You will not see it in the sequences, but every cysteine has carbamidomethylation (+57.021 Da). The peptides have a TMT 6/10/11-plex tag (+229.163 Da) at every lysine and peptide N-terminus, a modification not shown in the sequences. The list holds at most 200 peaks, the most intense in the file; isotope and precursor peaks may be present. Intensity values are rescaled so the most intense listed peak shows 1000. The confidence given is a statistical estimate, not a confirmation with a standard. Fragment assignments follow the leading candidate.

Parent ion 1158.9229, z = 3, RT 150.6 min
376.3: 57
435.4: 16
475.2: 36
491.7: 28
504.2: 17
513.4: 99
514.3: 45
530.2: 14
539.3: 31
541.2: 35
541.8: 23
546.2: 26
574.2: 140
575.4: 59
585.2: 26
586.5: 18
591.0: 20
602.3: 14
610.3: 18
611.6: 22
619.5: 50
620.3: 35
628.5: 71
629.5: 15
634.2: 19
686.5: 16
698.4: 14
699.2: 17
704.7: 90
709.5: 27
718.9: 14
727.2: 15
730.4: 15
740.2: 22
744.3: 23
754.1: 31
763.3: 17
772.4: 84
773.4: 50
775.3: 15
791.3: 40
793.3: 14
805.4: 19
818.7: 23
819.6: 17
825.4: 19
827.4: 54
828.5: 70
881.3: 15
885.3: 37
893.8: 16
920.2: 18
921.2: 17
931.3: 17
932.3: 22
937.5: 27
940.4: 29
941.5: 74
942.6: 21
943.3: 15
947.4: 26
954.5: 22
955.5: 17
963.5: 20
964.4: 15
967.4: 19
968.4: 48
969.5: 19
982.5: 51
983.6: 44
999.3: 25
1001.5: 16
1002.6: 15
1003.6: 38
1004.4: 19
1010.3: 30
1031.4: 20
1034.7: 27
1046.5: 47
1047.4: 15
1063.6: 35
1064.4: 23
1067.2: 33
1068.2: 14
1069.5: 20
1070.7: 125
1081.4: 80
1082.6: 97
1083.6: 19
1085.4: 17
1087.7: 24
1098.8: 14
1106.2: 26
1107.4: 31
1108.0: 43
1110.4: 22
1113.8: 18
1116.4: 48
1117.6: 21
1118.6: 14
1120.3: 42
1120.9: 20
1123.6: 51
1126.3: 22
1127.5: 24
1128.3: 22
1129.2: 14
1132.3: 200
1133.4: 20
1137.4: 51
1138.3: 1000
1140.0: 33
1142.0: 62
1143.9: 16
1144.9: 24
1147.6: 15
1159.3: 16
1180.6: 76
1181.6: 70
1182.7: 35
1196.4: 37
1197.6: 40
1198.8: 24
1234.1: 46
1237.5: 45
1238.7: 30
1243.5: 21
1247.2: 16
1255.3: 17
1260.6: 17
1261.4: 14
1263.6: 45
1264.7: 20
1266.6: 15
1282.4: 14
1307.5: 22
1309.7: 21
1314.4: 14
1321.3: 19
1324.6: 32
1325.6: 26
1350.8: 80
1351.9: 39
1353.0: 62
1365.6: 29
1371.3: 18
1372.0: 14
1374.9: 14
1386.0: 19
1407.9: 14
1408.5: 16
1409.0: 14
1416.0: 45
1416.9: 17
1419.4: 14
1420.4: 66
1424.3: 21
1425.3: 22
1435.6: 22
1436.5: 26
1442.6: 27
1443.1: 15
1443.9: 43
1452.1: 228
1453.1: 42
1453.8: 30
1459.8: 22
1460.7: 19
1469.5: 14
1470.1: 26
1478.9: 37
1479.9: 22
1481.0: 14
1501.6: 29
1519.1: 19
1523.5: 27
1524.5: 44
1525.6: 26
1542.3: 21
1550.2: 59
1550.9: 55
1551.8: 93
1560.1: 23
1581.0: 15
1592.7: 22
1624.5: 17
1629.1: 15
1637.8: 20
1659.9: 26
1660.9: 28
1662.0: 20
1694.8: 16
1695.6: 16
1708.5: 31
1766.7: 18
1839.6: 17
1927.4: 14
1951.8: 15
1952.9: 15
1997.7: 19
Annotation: 376.3 = y1 +K; 513.4 = y2 +H; 791.3 = y4 +YD; 1324.6 = y8; 1197.6 = y19^2; 1551.8 = y26^2; 475.2 = b3 +SGT; 574.2 = b4 +V; 772.4 = b6 +PT; 982.5 = b8 +PL; 1081.4 = b9 +V; 1180.6 = b10 +V; 1350.8 = b12 +GL; 704.7 = b13^2 +G; 1478.9 = b14 +A; 514.3 = y2 isotope; 1181.6 = b10 isotope; 1325.6 = y8 isotope; 1351.9 = b12 isotope; 1479.9 = b14 isotope
Hits:
* SGTVPTPLVVGLGAACELAQQEM(+15.99)EYDHK [99%]
Modified residues: oxidation on M23 | Theoretical neutral mass: 3473.7576 Da | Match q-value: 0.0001 | Taxon: Mus musculus | Precursor neutral mass: 3473.747 Da | Residues whose order the peaks leave open: S1-G2, P5-T6, P7-L8, G11-L12, A15-Q20, Q21-E24, Y25-D26

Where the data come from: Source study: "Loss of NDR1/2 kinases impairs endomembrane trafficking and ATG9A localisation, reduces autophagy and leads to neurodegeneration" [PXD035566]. The sample is from Mus musculus. Conditions of this sample: strain: C57BL/6J background; material: hippocampus; time: postnatal day 20; extract: total proteome (phospho-enrichment flow-through), high-pH reversed-phase fraction; tmt mix: 5 control and 5 Ndr1/2 double knockout hippocampi; fraction: high-pH fraction 4. Proteins were cut into peptides with trypsin. The measurements used Orbitrap Eclipse as the mass spectrometer and CID for fragmentation. Fragment m/z values are accurate only to about 0.5.